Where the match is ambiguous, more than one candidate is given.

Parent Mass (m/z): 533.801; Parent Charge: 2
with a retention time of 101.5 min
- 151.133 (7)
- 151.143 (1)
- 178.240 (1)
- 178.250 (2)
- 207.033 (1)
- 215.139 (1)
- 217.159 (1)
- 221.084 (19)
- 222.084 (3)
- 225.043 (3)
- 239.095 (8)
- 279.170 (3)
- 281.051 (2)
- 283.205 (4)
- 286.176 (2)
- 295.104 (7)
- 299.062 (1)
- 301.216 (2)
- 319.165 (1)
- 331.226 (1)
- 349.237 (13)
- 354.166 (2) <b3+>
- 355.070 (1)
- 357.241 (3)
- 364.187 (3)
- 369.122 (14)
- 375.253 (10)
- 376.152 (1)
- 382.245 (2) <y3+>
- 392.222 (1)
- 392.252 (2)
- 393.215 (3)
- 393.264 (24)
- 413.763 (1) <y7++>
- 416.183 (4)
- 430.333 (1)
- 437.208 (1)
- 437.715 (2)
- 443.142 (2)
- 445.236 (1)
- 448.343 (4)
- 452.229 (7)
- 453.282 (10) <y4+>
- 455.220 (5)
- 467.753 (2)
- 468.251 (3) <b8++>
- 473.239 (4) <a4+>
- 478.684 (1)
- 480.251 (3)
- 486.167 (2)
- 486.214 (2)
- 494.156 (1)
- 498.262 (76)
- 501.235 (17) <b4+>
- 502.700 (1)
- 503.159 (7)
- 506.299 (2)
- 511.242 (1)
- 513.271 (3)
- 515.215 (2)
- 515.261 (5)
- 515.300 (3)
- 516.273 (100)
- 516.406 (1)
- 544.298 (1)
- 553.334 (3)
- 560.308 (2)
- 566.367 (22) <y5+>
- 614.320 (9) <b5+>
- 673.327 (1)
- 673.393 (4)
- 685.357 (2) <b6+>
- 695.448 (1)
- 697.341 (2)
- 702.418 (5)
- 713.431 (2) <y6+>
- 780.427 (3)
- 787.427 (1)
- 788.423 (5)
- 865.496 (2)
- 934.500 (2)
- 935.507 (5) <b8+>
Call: (pyro)-QELFLAHIL (confidence 0.99)
Chemical formula: C52H79N11O13
Monoisotopic mass: 1065.5859 Da
Matched intensity: 16%
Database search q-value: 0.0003
Taxon: Homo sapiens
Measured neutral mass: 1065.587 Da
Order not shown by the fragments: Q1-E2, H7-I8

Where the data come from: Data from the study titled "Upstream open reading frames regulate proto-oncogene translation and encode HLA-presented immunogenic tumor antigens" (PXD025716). Sample: Homo sapiens. The sample: material: CD34-enriched hematopoietic progenitor cells from mobilized blood; clinical group: benign (no hematological malignancy); extract: HLA class I peptides (W6/32 immunoaffinity); method: nano-LC-MS/MS, Orbitrap Fusion Lumos, CID, positive. Protease: none. Fragmentation by CID.